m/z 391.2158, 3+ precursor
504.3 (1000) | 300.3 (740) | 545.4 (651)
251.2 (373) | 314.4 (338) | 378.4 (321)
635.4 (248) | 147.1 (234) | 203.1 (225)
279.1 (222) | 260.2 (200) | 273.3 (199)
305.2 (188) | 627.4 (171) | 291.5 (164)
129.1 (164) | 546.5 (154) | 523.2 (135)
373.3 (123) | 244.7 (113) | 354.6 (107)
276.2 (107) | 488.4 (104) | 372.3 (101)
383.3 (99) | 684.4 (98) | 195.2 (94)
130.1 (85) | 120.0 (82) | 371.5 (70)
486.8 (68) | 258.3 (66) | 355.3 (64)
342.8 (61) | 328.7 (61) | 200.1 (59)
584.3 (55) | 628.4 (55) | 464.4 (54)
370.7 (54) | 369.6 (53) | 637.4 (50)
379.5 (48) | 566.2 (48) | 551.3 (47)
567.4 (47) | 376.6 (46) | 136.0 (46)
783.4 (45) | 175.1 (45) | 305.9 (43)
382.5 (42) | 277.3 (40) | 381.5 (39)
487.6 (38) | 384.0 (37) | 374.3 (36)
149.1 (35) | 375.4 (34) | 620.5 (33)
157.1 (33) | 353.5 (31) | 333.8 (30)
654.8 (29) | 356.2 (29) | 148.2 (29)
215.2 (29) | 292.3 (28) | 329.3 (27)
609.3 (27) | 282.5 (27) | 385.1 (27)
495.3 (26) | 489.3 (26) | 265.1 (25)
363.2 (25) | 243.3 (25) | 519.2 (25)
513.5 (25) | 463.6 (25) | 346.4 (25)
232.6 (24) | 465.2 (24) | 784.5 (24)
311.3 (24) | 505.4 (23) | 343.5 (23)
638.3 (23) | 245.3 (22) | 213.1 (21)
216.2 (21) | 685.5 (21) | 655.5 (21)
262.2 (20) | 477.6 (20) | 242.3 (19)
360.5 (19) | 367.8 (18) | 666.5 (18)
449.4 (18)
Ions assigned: y1 147.1 | y2 276.2 | y3²⁺ 195.2 | y4 488.4 | y4²⁺ 244.7 | y5 545.4 | y5²⁺ 273.3 | y6²⁺ 354.6 | b3 363.2 | b4 464.4 | b5 627.4 | b5²⁺ 314.4 | b6 684.4 | b7 783.4 | y1-H2O 129.1 | y3-NH3 372.3 | b5-H2O²⁺ 305.2 | b7-H2O²⁺ 383.3 | b9-H2O²⁺ 504.3 | immonium Y 136.0 | y4 13C 489.3 | y5 13C 546.5 | b5 13C 628.4 | b6 13C 685.5 | b7 13C 784.5
Plausible peptides:
- AKYTYGVLEK - confident
Mods: none; Formula: C55H86N12O16; Matched intensity: 45%; Bond coverage: 7 of 9; Protein match: Small ribosomal subunit protein uS4 (rpsD, Q8A4A1); Protein positions: 57-66; Observed mass: 1170.626 Da; Residues whose order the peaks leave open: A1-Y3

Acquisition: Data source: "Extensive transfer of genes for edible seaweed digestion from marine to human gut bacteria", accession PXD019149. The sample under study is from Bacteroides thetaiotaomicron. Sample conditions: strain: 3731. The digest was prepared with trypsin. Fragmentation by CID; spectra measured on LTQ Orbitrap Classic. Fragment tolerance: 0.5 m/z.